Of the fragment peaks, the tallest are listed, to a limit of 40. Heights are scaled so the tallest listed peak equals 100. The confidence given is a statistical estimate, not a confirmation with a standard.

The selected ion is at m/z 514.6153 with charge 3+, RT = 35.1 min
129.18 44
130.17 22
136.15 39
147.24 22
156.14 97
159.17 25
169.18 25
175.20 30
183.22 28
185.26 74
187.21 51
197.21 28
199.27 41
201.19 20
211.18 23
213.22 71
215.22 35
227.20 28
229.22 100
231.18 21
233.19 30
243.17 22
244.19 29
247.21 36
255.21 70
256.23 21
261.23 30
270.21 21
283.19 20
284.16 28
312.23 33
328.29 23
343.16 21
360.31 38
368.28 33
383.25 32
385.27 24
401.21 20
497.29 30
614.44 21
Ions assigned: none
Proposed sequence: unassigned

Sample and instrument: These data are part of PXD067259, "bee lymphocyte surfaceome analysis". The specimen is from Apis mellifera. Recorded for this sample: material: hemocytes; extract: cell-surface tryptic shaving peptides. Protease used: trypsin. Run on Orbitrap Exploris 240, fragmented with HCD. Low-resolution MS/MS; allow 0.5 m/z on fragment masses.